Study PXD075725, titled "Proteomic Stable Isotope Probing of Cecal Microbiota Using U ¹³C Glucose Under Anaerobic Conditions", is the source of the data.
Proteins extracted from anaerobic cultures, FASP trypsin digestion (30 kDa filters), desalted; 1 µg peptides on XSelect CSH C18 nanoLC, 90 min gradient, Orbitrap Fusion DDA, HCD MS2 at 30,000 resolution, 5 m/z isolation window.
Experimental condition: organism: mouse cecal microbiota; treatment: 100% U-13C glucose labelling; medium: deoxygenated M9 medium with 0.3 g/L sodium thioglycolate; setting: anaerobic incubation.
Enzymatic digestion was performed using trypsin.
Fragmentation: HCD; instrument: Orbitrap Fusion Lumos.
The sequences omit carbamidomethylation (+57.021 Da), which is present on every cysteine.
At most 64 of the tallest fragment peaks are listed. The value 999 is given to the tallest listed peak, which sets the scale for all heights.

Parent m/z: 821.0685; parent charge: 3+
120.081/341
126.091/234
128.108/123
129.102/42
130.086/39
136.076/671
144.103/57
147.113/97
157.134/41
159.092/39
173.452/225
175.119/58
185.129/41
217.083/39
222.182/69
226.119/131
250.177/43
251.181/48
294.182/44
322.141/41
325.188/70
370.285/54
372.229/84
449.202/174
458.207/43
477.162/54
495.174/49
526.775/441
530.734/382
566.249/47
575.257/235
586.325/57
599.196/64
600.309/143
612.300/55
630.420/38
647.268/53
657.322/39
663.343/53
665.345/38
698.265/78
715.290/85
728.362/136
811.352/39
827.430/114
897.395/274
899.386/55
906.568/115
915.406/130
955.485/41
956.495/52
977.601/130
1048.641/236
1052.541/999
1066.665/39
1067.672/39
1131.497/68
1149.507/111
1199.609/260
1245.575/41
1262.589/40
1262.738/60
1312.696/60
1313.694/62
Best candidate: QQDEDVLSYALFPQVATDFFK
Reliability: 99%
Formula: C114H165N25O36
Monoisotopic mass: 2460.1849 Da
Mass error: -0.5 ppm
Intensity explained: 62%
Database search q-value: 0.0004
Observed mass: 2460.184 Da
Peak annotations: {"147.11": "y1", "294.18": "y2", "657.32": "y5", "728.36": "y6", "827.43": "y7", "955.49": "y8", "1052.54": "y9", "526.78": "y9^2", "1199.61": "y10", "600.31": "y10^2", "1312.70": "y11", "715.29": "b6", "915.41": "b8", "1149.51": "b10", "1262.59": "b11", "129.10": "y1-H2O", "130.09": "y1-NH3", "599.20": "b5-NH3", "698.27": "b6-NH3", "811.35": "b7-NH3", "897.40": "b8-H2O", "1131.50": "b10-H2O", "1245.58": "b11-NH3", "157.13": "AL-CO internal", "185.13": "AL internal", "217.08": "TD internal", "226.12": "PQ internal", "322.14": "SYA internal", "325.19": "PQV internal", "612.30": "PQVATD internal", "120.08": "immonium F", "136.08": "immonium Y", "1313.69": "y11+i"}